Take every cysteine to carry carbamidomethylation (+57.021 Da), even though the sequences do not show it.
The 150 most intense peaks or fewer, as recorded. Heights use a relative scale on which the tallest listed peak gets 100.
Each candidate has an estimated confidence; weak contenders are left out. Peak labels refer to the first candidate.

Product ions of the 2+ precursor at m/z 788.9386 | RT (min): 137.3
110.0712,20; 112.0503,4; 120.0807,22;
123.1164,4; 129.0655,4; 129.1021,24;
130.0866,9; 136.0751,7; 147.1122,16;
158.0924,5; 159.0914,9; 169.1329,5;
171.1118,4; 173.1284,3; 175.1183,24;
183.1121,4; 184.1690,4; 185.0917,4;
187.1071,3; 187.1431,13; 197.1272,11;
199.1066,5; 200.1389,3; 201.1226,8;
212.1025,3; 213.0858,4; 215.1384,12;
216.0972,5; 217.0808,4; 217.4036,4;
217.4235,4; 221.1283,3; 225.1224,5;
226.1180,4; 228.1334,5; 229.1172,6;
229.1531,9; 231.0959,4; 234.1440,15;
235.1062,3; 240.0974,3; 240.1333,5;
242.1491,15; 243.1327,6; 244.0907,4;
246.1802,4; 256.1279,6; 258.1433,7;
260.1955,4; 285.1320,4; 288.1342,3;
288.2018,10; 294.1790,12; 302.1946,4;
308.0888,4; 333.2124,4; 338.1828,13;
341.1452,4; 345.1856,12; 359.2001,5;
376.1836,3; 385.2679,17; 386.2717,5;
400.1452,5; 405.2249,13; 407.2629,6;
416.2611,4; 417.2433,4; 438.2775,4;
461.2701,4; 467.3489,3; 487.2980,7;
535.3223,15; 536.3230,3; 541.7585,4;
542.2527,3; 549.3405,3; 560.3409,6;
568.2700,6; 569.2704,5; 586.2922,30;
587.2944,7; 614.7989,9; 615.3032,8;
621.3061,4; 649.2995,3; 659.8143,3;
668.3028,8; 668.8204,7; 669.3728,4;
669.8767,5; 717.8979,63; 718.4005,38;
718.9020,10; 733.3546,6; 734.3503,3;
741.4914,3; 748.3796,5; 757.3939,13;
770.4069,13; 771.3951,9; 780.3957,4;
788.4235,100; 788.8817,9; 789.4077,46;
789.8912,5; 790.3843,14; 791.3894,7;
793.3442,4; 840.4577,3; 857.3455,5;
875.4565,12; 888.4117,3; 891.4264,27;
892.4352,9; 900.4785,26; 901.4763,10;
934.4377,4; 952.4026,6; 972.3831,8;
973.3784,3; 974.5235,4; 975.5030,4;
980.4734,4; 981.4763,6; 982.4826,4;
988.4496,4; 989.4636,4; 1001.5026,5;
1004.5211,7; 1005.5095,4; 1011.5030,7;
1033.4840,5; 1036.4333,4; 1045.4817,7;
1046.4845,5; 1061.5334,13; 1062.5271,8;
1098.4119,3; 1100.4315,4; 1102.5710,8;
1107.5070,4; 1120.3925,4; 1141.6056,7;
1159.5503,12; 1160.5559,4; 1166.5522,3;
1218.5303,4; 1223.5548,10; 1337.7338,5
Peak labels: 147.1122 y1 | 234.1440 y2 | 333.2124 y3 | 461.2701 y4 | 560.3409 y5 | 900.4785 y8 | 1337.7338 y12 | 669.3728 y12^2+ | 717.8979 y13^2+ | 240.1333 b3 | 549.3405 b6 | 129.1021 y1-H2O | 130.0866 y1-NH3 | 1011.5030 y9-NH3 | 669.8767 y12^2+ isotope | 718.4005 y13^2+ isotope | 718.9020 y13^2+ 2nd isotope | 901.4763 y8 isotope
Best candidate: AAPPVLQPQDVQVSK
Confidence: almost certain
PTMs: none
Chemical formula: C70H117N19O22
Calculated monoisotopic mass: 1575.8621 Da
Mass error: +0.4 ppm
Intensity explained: 20%
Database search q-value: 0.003
Protein's organism: Danio rerio
Neutral mass: 1575.863 Da
Cleavage: one end was not made by the enzyme

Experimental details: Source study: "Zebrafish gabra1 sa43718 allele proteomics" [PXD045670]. Sample from Danio rerio. Sample details: material: whole brain homogenate. Digestion enzyme: trypsin. Run on Q Exactive.